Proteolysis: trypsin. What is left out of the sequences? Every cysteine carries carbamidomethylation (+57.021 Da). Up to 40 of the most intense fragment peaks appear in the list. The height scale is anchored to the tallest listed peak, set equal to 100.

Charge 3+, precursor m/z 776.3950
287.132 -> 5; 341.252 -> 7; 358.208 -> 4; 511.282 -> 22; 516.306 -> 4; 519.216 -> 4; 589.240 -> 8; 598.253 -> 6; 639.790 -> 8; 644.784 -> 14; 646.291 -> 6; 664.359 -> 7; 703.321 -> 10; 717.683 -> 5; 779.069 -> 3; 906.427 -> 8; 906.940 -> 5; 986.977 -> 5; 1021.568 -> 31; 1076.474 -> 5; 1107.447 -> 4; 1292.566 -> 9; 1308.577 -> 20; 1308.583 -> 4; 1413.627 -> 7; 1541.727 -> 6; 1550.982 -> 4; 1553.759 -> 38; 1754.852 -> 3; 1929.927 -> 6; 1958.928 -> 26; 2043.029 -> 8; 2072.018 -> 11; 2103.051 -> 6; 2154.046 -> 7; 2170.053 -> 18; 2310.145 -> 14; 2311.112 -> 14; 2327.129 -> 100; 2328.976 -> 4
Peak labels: y13 1413.627, y14 1541.727, y16 1754.852, y17^2 906.427, y18 1958.928, y19 2072.018
First choice: AALIFGNVKPGDAATLMDYTMK
Estimated confidence: 0.90
Runners-up: nothing close
Molecular formula: C104H167N25O31S2
Calculated mass: 2326.1701 Da
Precursor mass error: -3.0 ppm
Cleavages seen: 6 of 21
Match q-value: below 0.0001
Observed mass: 2326.163 Da